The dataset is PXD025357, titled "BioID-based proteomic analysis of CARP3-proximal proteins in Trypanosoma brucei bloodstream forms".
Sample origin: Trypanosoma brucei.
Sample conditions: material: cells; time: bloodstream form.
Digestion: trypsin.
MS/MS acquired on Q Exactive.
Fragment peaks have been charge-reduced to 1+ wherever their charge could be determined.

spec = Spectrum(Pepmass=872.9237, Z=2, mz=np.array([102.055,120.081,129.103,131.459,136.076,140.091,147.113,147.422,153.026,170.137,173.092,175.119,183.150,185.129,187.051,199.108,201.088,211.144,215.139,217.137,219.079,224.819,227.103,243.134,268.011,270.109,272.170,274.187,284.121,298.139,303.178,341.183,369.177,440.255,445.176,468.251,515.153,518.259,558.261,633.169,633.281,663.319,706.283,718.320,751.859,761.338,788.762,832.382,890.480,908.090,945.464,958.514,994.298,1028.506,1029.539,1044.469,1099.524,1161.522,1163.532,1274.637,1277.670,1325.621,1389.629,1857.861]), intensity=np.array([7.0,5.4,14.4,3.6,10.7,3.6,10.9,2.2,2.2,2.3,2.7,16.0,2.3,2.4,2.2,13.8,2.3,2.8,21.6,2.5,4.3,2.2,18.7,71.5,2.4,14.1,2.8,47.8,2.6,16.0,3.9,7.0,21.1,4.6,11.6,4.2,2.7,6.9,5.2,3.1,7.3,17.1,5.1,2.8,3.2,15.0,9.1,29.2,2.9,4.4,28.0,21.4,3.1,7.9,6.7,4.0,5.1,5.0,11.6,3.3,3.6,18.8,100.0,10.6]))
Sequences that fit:
- LEIPEAM(ox)LAQDEDVR (prob. 99%)
Mods: oxidation on M7; Formula: C73H121N19O28S; Calculated monoisotopic mass: 1743.8349 Da; Precursor error: -1.2 ppm; Share of listed intensity explained: 64%; Bonds covered: 10 of 14; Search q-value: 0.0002; Protein match: C2H2-type domain-containing protein (Tb10.70.5020, Q38BY1); Measured neutral mass: 1743.833 Da
Peak identities: 175.119 [y1 +R], 274.187 [y2 +V], 518.259 [y4 +ED], 633.281 [y5 +D], 761.338 [y6 +Q], 832.382 [y7 +A], 945.464 [y8 +L], 1163.532 [y10 +AM(ox)], 1389.629 [y12 +PE], 751.859 [y13^2 +I], 243.134 [b2 +LE], 1028.506 [y9-CH4SO], 215.139 [a2], 173.092 [EA-CO internal], 183.150 [IP-CO internal], 185.129 [LA internal], 199.108 [PE-CO internal], 201.088 [EA internal], 211.144 [IP internal], 219.079 [AM(ox) internal], 227.103 [PE internal], 298.139 [PEA internal], 445.176 [PEAM(ox) internal], 558.261 [PEAM(ox)L internal], 102.055 [E immonium]